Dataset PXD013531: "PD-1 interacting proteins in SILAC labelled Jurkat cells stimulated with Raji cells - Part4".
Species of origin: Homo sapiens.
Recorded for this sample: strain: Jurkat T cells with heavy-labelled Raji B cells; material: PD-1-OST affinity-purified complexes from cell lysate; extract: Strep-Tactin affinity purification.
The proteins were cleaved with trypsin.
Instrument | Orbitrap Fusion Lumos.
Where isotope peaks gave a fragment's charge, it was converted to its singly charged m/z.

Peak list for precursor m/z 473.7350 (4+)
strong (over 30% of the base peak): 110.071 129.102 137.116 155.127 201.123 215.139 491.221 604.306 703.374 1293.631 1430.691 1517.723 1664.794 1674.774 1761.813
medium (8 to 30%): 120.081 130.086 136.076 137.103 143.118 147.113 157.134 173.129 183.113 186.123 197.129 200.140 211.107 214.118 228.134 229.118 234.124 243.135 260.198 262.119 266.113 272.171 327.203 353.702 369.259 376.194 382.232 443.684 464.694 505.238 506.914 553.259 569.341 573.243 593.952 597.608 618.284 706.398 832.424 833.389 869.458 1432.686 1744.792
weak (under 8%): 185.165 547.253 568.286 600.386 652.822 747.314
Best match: LNFSHGTHEYHAETIK(+8)
Reliability: secure
Calculated mass: 1890.9104 Da
Precursor mass error: +0.3 ppm
Cleavages seen: 10 of 15
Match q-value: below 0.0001
Protein: Pyruvate kinase PKM (PKM, P14618)
Protein positions: 74-89
Species: Homo sapiens
Neutral mass: 1890.911 Da
Stretches of unproven order: L1-N2, G6-T7, H8-E9, A12-E13, T14-I15
Identified fragments: {"y_12": 1430.691, "y_1": 155.127, "y_14": 1664.794, "y_15-NH3": 1761.813, "H immonium": 110.071, "y_1-H2O": 137.116, "y_13": 1517.723, "y_11": 1293.631, "F immonium": 120.081, "y_6": 706.398, "y_5": 569.341, "Y immonium": 136.076, "y_7": 869.458, "b_2": 228.134, "y_6++": 353.702, "b_2-NH3": 211.107, "y_3": 369.259, "a_2": 200.140, "y_9++": 568.286}